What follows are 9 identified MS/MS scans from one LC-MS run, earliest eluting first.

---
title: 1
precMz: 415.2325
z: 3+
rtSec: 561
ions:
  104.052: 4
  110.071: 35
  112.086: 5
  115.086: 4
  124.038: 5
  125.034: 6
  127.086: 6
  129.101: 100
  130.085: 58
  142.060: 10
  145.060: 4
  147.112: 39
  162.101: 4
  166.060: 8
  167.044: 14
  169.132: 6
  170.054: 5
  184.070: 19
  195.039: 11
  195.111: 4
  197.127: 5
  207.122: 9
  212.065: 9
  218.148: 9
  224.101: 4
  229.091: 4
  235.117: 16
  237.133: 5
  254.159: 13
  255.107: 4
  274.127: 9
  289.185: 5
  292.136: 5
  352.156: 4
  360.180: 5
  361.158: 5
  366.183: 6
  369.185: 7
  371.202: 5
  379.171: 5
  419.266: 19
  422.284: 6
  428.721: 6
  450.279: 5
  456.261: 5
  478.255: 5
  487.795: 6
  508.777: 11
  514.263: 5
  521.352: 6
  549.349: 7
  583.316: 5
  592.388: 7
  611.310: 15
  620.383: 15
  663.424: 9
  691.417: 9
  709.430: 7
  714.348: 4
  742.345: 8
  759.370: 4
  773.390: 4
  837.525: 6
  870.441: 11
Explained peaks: 110.07 -> immonium H, 112.09 -> immonium R-NH3, 129.10 -> y1-H2O, 130.09 -> y1-NH3, 145.06 -> a2, 147.11 -> y1, 218.15 -> y2, 289.19 -> y3, 292.14 -> int GPH, 419.27 -> y8++, 428.72 -> b8++, 450.28 -> int PRPV, 478.26 -> b9++, 487.80 -> y9++, 549.35 -> int PRPVV, 620.38 -> int PRPVVA, 837.53 -> y8
Assignment: DGPHPRPVVAAK (prob. 0.99)
PTMs: none
Calculated monoisotopic mass: 1242.6833 Da
Matched intensity: 49%

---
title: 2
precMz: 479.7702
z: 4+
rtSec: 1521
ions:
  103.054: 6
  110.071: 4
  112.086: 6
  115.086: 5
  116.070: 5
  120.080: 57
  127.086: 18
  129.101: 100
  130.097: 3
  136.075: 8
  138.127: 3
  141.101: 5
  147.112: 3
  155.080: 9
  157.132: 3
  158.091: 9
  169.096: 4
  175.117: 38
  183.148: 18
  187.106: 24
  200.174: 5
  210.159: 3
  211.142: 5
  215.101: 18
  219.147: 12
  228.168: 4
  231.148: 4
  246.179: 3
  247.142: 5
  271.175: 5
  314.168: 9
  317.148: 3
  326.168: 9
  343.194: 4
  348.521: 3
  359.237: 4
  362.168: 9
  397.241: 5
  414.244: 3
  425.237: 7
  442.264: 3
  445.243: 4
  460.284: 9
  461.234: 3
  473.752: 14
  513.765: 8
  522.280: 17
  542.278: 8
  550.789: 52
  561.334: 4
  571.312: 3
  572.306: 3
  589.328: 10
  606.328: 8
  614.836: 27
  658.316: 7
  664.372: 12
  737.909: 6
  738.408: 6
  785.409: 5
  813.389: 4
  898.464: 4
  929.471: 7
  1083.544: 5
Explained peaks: 112.09 -> immonium R-NH3, 120.08 -> immonium F, 127.09 -> int GP-CO, 155.08 -> int GP, 158.09 -> y1-NH3, 175.12 -> y1, 187.11 -> int VD-CO, 200.17 -> a2, 210.16 -> b2-H2O, 211.14 -> b2-NH3, 215.10 -> int VD, 219.15 -> int VF-CO, 228.17 -> b2, 247.14 -> int VF, 271.18 -> y2-NH3, 314.17 -> int VDV, 326.17 -> b3-NH3, 343.19 -> b3, 348.52 -> y10+++, 359.24 -> y3, 362.17 -> int DVF, 425.24 -> b4-NH3, 442.26 -> b4, 445.24 -> y8++, 460.28 -> y4, 461.23 -> int VDVF, 473.75 -> y9++, 513.77 -> y10-NH3++, 522.28 -> y10++, 542.28 -> y11-NH3++, 550.79 -> y11++, 561.33 -> a5, 571.31 -> y5-H2O, 572.31 -> b5-NH3, 589.33 -> b5, 606.33 -> y12-NH3++, 614.84 -> y12++, 664.37 -> b13++, 737.91 -> y14++, 738.41 -> y14++ isotope, 929.47 -> y9-NH3, 1083.54 -> y11-NH3
Assignment: KVDVFVKGPGSGRETAIR (prob. 0.99)
PTMs: none
Calculated monoisotopic mass: 1915.0639 Da
Matched intensity: 70%

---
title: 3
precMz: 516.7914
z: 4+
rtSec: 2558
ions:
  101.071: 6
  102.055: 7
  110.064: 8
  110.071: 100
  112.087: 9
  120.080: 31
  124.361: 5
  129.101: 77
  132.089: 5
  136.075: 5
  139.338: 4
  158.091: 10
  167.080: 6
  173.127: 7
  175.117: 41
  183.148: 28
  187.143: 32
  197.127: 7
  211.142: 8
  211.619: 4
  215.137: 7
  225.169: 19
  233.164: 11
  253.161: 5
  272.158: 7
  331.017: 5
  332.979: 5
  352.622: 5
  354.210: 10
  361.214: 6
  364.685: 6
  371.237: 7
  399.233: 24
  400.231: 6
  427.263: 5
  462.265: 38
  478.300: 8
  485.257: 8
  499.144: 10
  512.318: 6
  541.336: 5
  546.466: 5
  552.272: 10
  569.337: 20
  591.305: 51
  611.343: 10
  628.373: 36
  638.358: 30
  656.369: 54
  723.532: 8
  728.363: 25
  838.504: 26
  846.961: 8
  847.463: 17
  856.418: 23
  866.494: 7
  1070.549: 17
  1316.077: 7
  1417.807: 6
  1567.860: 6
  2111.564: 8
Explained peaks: 102.06 -> immonium E, 110.07 -> immonium H, 112.09 -> immonium R-NH3, 158.09 -> y1-NH3, 175.12 -> y1, 183.15 -> int PI-CO, 187.14 -> int TL-CO, 197.13 -> int TL-H2O, 211.14 -> int PI, 215.14 -> int TL, 253.16 -> b2-NH3, 272.16 -> int TLG, 361.21 -> y3, 364.69 -> y6++, 371.24 -> a3, 399.23 -> b3, 462.27 -> y4, 485.26 -> y9++, 512.32 -> b4, 569.34 -> b5, 591.31 -> y5, 628.37 -> a6, 638.36 -> b6-H2O, 656.37 -> b6, 728.36 -> y6, 838.50 -> a8, 856.42 -> y8, 866.49 -> b8, 1070.55 -> y10
Assignment: RIELGSPIKTLGAHETSVR (prob. 0.99)
PTMs: none
Calculated monoisotopic mass: 2063.1487 Da
Matched intensity: 66%

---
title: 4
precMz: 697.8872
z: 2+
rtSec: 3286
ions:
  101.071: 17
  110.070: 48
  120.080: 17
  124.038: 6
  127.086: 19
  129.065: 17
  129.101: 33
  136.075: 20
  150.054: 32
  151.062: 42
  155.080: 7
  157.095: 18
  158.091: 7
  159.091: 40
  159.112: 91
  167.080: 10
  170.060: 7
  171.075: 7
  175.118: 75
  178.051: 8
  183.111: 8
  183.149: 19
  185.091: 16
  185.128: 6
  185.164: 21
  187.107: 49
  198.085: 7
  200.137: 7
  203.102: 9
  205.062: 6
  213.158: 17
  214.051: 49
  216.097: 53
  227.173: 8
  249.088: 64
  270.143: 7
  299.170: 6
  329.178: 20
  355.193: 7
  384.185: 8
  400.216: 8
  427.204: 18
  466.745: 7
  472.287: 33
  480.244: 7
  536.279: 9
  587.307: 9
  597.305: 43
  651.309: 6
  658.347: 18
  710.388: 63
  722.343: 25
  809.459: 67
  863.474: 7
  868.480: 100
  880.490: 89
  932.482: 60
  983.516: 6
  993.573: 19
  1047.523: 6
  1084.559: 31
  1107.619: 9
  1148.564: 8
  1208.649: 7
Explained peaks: 110.07 -> immonium H, 158.09 -> y1-NH3, 159.11 -> a2, 175.12 -> y1, 187.11 -> b2, 270.14 -> b3-H2O, 299.17 -> int NLA, 329.18 -> int TNL, 384.19 -> b4-H2O, 400.22 -> int TNLA, 427.20 -> y3, 597.31 -> y5, 710.39 -> y6, 809.46 -> y7, 863.47 -> y8-NH3, 880.49 -> y8, 993.57 -> y9, 1107.62 -> y10, 1208.65 -> y11
Assignment: SVTNLAVLGLHDR (prob. 0.99)
PTMs: none
Calculated monoisotopic mass: 1393.7678 Da
Matched intensity: 41%
Probable second peptide in the scan: TM[+15.9949]TDPIADM[+15.9949]LTR/2 at m/z 698.82, with 249.09 -> b2, 536.28 -> y4, 651.31 -> y5, 722.34 -> y6, 932.48 -> y8

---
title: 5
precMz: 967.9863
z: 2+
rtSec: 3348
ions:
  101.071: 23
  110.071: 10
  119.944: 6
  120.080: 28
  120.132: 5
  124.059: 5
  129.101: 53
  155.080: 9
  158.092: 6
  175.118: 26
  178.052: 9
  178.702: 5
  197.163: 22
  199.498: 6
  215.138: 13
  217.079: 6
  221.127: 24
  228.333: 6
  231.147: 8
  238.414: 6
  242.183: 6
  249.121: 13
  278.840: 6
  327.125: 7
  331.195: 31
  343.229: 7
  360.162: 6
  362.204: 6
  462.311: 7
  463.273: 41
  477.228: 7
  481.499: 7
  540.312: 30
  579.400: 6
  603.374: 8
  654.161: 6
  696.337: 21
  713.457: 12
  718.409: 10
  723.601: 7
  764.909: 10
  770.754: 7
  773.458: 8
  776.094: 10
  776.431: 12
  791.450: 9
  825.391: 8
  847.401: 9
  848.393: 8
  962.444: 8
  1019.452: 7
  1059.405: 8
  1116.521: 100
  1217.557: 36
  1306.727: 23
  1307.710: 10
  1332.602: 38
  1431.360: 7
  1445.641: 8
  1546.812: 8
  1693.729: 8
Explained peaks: 110.07 -> immonium H, 120.08 -> immonium F, 158.09 -> y1-NH3, 175.12 -> y1, 242.18 -> b2, 343.23 -> b3, 360.16 -> y3-NH3, 362.20 -> int ITF, 477.23 -> int TFID, 603.37 -> b5, 696.34 -> y6, 718.41 -> b6, 825.39 -> y7, 847.40 -> y15++, 962.44 -> y8, 1019.45 -> y9, 1116.52 -> y10, 1217.56 -> y11, 1332.60 -> y12
Assignment: KITFIDTPGHEAFTAMR (prob. 0.99)
PTMs: none
Calculated monoisotopic mass: 1933.9720 Da
Matched intensity: 40%

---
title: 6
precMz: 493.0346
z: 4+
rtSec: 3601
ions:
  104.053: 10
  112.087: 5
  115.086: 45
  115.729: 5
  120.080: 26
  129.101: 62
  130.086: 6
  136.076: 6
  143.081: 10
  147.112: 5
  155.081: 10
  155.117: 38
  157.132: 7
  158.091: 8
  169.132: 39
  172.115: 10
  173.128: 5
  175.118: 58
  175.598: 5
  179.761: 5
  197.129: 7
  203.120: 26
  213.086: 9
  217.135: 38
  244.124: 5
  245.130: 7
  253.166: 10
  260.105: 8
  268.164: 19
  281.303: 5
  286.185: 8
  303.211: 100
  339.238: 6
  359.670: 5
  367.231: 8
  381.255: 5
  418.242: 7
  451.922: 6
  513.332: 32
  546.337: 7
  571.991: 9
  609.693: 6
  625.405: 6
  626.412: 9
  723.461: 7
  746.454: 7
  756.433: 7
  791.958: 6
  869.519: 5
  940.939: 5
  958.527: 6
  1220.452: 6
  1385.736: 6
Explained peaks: 104.05 -> immonium M, 112.09 -> immonium R-NH3, 115.09 -> a2, 143.08 -> b2, 158.09 -> y1-NH3, 175.12 -> y1, 286.19 -> y2-NH3, 303.21 -> y2, 418.24 -> y3, 546.34 -> y4, 571.99 -> y14+++, 609.69 -> y15+++, 746.45 -> y6, 791.96 -> y13++, 958.53 -> y8
Assignment: AALMIIRLEPDSIKDKR (prob. 0.99)
PTMs: none
Calculated monoisotopic mass: 1968.1190 Da
Matched intensity: 38%

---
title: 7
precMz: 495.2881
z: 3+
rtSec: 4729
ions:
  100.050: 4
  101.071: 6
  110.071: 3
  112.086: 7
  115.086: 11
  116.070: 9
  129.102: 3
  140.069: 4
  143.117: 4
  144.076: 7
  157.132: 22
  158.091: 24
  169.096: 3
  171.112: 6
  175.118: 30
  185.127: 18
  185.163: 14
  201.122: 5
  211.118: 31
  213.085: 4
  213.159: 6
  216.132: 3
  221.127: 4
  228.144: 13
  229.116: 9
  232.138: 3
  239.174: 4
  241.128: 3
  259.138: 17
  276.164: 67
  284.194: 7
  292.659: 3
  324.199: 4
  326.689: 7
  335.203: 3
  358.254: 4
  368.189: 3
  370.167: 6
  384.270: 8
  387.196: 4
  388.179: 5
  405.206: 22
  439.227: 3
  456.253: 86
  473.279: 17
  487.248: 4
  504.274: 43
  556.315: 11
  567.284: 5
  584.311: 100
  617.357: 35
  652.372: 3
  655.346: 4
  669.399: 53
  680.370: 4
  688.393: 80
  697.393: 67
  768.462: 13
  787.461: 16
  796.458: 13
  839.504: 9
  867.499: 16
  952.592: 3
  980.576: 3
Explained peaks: 101.07 -> immonium Q, 112.09 -> immonium R-NH3, 143.12 -> int VA-CO, 157.13 -> int AL-CO, 158.09 -> y1-NH3, 171.11 -> int VA, 175.12 -> y1, 185.13 -> int AL, 185.16 -> int LV-CO, 201.12 -> int LD-CO, 211.12 -> b2-NH3, 213.16 -> int LV, 228.14 -> b2, 229.12 -> int LD, 259.14 -> y2-NH3, 276.16 -> y2, 284.19 -> int LVA, 292.66 -> b5++, 324.20 -> b3-NH3, 387.20 -> y3-H2O, 388.18 -> y3-NH3, 405.21 -> y3, 439.23 -> b4-NH3, 456.25 -> b4, 487.25 -> y4-NH3, 504.27 -> y4, 556.32 -> a5, 567.28 -> b5-NH3, 584.31 -> b5, 617.36 -> y5, 669.40 -> a6, 680.37 -> b6-NH3, 688.39 -> y6, 697.39 -> b6, 768.46 -> a7, 787.46 -> y7, 796.46 -> b7, 839.50 -> a8, 867.50 -> b8, 952.59 -> a9, 980.58 -> b9
Assignment: ARLDQLVALVETR (prob. 0.99)
PTMs: none
Calculated monoisotopic mass: 1482.8518 Da
Matched intensity: 88%

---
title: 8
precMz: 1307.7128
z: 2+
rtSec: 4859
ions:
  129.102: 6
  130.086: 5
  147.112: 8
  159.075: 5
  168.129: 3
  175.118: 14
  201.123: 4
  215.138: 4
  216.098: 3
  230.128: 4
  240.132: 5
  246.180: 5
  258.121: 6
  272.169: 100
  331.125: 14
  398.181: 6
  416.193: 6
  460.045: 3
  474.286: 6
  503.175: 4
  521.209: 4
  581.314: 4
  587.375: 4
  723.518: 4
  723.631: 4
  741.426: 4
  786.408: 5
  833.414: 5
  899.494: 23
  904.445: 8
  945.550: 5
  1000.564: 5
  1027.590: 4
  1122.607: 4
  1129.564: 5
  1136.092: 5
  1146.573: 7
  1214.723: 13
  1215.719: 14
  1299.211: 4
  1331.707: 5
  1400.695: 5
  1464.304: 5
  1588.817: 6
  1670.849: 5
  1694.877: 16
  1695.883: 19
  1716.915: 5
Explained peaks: 129.10 -> y1-H2O, 130.09 -> y1-NH3, 147.11 -> y1, 230.13 -> a2, 246.18 -> y2, 258.12 -> b2, 398.18 -> b4-H2O, 416.19 -> b4, 474.29 -> y4, 587.38 -> y5, 786.41 -> b7, 899.49 -> b8, 945.55 -> y9, 1027.59 -> b9, 1214.72 -> y12, 1215.72 -> y12 isotope, 1299.21 -> precursor-NH3++, 1400.70 -> b12
Assignment: AWGTIEKIKEEDGIVTGTVIEVVK (prob. 0.90)
PTMs: none
Calculated monoisotopic mass: 2613.4265 Da
Matched intensity: 32%

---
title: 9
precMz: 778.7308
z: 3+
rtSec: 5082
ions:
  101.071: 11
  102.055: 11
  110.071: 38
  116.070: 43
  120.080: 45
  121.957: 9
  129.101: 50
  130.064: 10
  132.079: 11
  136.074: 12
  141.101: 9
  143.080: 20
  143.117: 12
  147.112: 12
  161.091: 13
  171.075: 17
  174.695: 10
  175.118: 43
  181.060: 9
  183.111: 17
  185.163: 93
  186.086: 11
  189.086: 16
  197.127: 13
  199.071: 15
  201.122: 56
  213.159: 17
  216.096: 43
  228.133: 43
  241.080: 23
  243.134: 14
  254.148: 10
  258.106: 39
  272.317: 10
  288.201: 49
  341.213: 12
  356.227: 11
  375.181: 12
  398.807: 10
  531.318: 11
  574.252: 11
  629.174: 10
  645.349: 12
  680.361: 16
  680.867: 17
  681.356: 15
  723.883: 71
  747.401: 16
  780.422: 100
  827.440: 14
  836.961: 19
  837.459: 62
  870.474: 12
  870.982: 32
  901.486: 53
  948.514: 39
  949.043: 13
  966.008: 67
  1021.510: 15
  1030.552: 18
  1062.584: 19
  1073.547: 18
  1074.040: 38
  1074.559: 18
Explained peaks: 101.07 -> immonium Q, 102.06 -> immonium E, 161.09 -> a2, 171.08 -> b2-H2O, 175.12 -> y1, 189.09 -> b2, 258.11 -> b3-H2O, 680.36 -> y13++, 680.87 -> y13++ isotope, 723.88 -> y14++, 780.42 -> y15++, 827.44 -> y7-H2O, 836.96 -> y16++, 901.49 -> y17++, 966.01 -> y18++, 1073.55 -> y20++, 1074.04 -> y20++ isotope, 1074.56 -> y10
Assignment: STSQEEIISAITGATENAVTRR (prob. 0.90)
PTMs: none
Calculated monoisotopic mass: 2333.1823 Da
Matched intensity: 36%

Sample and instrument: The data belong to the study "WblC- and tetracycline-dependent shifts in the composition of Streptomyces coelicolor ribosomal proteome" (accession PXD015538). The sample was obtained from Streptomyces coelicolor A3(2). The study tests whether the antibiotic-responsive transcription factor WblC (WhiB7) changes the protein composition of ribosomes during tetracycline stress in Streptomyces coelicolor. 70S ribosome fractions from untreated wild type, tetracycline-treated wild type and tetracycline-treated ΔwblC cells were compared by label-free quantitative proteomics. Conditions of this sample: strain: A3(2); material: 70S ribosome fraction; genotype: wild type; treatment: untreated. The sample was digested using trypsin. The peptide ions were fragmented by HCD; the mass spectrometer was Q Exactive.